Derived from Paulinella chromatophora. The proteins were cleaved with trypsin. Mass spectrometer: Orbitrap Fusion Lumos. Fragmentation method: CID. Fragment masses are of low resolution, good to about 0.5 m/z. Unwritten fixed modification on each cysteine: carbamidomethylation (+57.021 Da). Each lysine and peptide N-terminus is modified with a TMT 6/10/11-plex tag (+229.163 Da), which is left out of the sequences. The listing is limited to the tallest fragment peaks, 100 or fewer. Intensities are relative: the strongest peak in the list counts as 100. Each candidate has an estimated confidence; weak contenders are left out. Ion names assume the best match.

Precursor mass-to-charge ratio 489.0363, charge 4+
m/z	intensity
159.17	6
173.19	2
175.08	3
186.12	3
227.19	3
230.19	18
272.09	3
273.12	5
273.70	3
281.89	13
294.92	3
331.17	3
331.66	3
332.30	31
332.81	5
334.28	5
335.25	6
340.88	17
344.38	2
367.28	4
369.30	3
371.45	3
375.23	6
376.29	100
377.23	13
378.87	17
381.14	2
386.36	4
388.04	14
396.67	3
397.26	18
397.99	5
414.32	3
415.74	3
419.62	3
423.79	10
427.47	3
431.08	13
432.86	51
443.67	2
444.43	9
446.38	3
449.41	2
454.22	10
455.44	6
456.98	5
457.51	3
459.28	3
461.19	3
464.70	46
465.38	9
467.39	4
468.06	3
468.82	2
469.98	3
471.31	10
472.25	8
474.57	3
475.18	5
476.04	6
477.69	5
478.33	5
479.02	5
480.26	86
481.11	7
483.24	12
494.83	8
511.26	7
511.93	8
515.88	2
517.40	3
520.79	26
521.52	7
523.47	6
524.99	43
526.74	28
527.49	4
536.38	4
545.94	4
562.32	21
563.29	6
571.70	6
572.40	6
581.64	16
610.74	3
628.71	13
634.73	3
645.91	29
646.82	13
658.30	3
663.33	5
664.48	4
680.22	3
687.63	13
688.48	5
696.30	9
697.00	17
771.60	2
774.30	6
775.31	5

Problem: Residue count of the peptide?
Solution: Peptide length = 13 residues.

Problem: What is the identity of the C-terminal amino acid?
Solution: Lysine (K)

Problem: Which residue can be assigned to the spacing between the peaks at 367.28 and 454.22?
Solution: The step is 86.94; serine (S) has residue mass 87.03 and matches it.

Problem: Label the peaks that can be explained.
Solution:
y1 376.29
b6 2+ 432.86
b8 2+ 524.99
y3 2+ 332.30
b10 2+ 645.91
y2 562.32
b4 2+ 340.88
b9 2+ 581.64
b11-H2O 2+ 687.63
y2 2+ 281.89
y1 isotope 377.23
b6-H2O 2+ 423.79
b2 454.22
b11 2+ 696.30
y2 isotope 563.29
imm W 159.17
b1 367.28

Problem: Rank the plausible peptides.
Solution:
1) HSPELAIALETWK: confident, 99%

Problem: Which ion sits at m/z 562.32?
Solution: The peak at m/z 562.32 is assigned to y2, which represents the last 2 residues (WK), charge 1+.

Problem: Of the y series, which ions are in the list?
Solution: y1, y2 and y3.